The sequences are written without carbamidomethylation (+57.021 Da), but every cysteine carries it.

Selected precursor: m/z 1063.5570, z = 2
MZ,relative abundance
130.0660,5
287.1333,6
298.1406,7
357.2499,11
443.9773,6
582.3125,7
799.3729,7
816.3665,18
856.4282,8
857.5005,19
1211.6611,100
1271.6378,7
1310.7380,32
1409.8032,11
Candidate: DSIDSAQVVPAWLNCLPIK
Confidence in the match: 90%
Elemental formula: C95H152N24O29S
Mass error: +5.5 ppm
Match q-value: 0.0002
Protein: TOG domain-containing protein (LOC101262450, A0A3Q7ED56)
Residues: 998-1016
Precursor neutral mass: 2125.099 Da
Annotation:
mz,ion
1211.6611,y10
1310.7380,y11
857.5005,y7
816.3665,b8
1409.8032,y12
357.2499,y3
298.1406,b3-H2O
287.1333,internal SAQ

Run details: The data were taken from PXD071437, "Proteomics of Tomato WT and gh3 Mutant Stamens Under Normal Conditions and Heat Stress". Origin (species): Solanum lycopersicum. The peptides come from proteins digested with trypsin. The measurements were made on Q Exactive.